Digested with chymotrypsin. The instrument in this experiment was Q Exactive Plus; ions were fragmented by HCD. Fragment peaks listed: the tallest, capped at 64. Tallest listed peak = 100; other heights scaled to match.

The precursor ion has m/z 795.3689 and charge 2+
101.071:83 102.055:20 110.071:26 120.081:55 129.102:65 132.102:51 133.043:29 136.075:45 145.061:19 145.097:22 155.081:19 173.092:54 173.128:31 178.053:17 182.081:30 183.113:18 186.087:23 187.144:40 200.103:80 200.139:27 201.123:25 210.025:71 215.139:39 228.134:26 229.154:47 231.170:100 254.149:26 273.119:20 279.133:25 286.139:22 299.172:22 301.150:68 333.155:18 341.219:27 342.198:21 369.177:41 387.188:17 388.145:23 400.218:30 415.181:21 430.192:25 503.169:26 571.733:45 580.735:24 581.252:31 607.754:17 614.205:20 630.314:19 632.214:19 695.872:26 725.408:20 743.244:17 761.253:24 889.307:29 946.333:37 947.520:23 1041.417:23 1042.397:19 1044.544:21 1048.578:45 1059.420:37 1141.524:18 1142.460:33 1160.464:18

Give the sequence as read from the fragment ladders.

Charge 2+ and m/z 795.3689 put the neutral mass of the precursor at 1588.723 Da.

b ions in order from the N-terminus, measured from a proton (1.007):
b2 145.061: +144.054 = possibly G + S
b3 273.119: +128.058 = Q
b4 388.145: +115.026 = D
b5 503.169: +115.024 = D
b6 632.214: +129.045 = E
b7 761.253: +129.039 = E
b8 889.307: +128.054 = Q
b9 946.333: +57.026 = G
b10 1059.420: +113.087 = L/I
b11 1160.464: +101.044 = T
The gap from the last b ion to the whole peptide (MH+, less water) is 411.26, which corresponds to a stretch of undetermined residues

What the steps support is <144.054>QDDEEQGLT<411.26>; they leave the rest open. Any L could be I.

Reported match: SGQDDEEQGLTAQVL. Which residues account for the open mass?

144.054 Da is SG, whose residues add up to 144.053.
411.26 Da is AQVL, whose residues add up to 411.248.
Calculated mass 1588.722 Da; observed 1588.723 Da.

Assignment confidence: 99%
Annotated peaks:
101.071  Q immonium
102.055  E immonium
132.102  y_1
145.061  b_2
231.170  y_2
273.119  b_3
299.172  internal-QGL
301.150  internal-TAQ
341.219  y_3-H2O
342.198  y_3-NH3
388.145  b_4
400.218  internal-QGLT
503.169  b_5
614.205  b_6-H2O
632.214  b_6
743.244  b_7-H2O
761.253  b_7
889.307  b_8
946.333  b_9
1041.417  b_10-H2O
1042.397  b_10-NH3
1059.420  b_10
1142.460  b_11-H2O
1160.464  b_11